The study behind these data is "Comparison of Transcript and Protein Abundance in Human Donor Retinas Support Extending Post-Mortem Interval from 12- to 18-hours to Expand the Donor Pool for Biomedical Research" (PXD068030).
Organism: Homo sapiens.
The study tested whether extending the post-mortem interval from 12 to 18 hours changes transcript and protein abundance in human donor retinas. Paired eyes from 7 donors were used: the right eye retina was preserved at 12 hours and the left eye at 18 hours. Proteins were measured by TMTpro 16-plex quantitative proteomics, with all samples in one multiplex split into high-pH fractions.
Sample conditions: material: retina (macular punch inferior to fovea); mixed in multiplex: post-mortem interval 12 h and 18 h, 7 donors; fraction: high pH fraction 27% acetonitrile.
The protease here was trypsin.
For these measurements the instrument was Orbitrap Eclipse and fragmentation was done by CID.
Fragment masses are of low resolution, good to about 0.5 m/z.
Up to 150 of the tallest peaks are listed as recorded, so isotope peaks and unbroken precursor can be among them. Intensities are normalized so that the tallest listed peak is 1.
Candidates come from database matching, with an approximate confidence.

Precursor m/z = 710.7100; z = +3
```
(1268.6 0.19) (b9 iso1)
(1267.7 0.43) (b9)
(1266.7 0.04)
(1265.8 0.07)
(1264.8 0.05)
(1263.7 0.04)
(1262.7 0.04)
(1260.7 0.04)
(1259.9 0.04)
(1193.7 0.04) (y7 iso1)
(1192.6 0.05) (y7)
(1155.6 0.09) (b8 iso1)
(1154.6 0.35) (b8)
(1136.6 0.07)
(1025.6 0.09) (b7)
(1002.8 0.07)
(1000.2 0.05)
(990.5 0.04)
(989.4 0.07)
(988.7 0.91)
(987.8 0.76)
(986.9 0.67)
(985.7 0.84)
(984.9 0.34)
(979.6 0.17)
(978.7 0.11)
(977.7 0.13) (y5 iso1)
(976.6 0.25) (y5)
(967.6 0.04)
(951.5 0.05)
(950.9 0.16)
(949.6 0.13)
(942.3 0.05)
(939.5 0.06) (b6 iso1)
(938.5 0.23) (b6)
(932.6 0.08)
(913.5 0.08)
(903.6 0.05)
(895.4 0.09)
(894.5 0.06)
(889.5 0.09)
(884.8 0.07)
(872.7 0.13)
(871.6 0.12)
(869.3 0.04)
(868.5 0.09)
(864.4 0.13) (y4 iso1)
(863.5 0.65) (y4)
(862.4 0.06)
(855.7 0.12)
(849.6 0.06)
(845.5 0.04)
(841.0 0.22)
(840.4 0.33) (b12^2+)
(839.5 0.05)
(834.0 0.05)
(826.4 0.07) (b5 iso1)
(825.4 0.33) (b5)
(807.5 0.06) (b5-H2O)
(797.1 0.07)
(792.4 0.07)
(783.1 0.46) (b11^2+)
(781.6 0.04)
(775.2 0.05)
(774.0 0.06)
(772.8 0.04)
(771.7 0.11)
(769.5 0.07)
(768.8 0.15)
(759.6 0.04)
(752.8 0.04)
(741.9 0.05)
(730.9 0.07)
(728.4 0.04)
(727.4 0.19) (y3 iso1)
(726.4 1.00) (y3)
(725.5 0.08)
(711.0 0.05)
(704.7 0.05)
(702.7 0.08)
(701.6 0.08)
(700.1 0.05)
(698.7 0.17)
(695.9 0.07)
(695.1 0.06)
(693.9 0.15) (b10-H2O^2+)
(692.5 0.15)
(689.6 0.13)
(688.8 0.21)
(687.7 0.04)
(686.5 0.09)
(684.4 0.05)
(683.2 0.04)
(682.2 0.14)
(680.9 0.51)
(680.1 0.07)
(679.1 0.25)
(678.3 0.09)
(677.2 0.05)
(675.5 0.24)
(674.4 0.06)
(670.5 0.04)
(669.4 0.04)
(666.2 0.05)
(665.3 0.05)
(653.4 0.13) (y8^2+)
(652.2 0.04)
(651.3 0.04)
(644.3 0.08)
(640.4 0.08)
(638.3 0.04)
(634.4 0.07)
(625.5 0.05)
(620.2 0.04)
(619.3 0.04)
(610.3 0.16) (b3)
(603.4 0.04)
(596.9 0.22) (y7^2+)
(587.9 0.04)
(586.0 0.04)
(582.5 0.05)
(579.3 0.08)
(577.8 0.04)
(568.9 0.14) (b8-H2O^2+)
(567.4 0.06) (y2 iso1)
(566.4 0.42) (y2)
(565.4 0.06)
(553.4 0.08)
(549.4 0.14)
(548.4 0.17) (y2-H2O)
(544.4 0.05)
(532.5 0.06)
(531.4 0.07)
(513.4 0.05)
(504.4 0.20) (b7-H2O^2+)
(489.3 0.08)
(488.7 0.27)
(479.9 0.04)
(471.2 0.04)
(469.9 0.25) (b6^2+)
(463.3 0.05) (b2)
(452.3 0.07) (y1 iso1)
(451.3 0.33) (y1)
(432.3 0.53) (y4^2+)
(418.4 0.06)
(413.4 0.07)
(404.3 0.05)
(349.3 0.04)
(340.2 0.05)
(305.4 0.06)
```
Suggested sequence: [+304.2071]-GTFSQLSELHC[+57.0215]DK[+304.2071] - 0.99
Elemental formula: C80[13C]14H150N20[15N]4O29S
Bond coverage: 10 of 12
Source protein: Hemoglobin subunit delta (HBD, P02042)
Residues: 84-96
Taxon: Homo sapiens
Neutral mass: 2129.108 Da
Residues the ladder does not order: G1-T2, S4-Q5